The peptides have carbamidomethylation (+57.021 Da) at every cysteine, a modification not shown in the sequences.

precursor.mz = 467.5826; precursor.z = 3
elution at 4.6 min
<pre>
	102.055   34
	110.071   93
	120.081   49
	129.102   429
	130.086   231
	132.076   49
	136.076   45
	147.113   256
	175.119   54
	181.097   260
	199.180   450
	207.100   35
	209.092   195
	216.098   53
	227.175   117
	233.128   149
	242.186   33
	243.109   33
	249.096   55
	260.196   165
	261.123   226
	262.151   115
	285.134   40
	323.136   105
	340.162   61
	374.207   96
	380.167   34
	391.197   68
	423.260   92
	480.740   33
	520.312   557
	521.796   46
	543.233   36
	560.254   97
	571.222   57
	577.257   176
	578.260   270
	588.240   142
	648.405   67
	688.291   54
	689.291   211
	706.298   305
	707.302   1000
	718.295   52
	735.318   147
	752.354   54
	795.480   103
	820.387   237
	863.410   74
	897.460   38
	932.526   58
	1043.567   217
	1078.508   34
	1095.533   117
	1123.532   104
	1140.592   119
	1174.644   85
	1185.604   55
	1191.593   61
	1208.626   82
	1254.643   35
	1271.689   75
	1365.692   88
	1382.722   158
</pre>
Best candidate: EPNQHFKPYLK [secure, 99%]
Elemental formula: C66H97N17O17 | Theoretical neutral mass: 1399.7248 Da | Mass error: +0.8 ppm | Intensity explained: 40% | Backbone bonds with an ion: 9 of 10 | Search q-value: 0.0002 | Neutral mass: 1399.726 Da
Peak assignments:
ion	m/z
a1	102.055
H immonium	110.071
F immonium	120.081
y1-H2O	129.102
y1-NH3	130.086
Y immonium	136.076
y1	147.113
b2-H2O	209.092
y2-H2O	242.186
y2	260.196
b3-H2O	323.136
int PNQ	340.162
int PYL	374.207
int NQH	380.167
y3	423.260
b8-H2O++	480.740
y4	520.312
y5	648.405
b6-H2O	735.318
y6	795.480
b7-H2O	863.410
y7	932.526
y8-NH3	1043.567
b9-H2O	1123.532
y9	1174.644
b10	1254.643
y10	1271.689

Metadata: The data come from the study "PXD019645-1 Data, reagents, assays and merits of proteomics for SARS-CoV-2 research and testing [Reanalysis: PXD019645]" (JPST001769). Cleavage enzyme: trypsin. Instrument for these spectra: Orbitrap Fusion Lumos.